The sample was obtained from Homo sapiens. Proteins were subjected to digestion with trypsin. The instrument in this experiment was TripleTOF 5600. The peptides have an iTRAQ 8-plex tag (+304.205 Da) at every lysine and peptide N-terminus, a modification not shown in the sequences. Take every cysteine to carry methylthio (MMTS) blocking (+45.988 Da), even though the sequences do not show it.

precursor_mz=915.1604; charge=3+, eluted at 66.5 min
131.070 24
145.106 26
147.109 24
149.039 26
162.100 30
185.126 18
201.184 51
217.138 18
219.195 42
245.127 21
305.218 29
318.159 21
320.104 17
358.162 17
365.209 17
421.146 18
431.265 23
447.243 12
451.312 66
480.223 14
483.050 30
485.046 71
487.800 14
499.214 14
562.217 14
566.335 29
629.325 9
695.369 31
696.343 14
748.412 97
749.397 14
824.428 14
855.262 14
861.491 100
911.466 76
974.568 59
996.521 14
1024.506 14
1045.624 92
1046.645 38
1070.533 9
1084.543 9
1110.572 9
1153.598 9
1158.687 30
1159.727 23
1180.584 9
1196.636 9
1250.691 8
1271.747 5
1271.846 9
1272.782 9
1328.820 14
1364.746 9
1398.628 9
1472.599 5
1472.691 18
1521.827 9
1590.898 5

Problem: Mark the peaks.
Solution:
- y1 +K, 451.31
- y2 +D, 566.34
- y4 +EE, 824.43
- y5 +S, 911.47
- y7 +EL, 1153.60
- y10 +GM[Oxidation]D, 1472.69
- b4, 748.41
- b5 +I, 861.49
- b6 +I, 974.57
- b7 +A, 1045.62
- b8 +I, 1158.69
- b10 +LG, 1328.82
- b12 +M[Oxidation]D, 1590.90
- y9-NH3, 1398.63
- internal IA, 185.13
- internal DEL, 358.16

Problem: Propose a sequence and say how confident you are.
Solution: SLQDIIAILGM[Oxidation]DELSEEDK - 0.99

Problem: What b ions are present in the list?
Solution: b4, b5, b6, b7, b8, b10 and b12.

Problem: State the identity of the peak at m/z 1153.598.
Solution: m/z 1153.598: y7, the last 7 residues (ELSEEDK), charge 1+.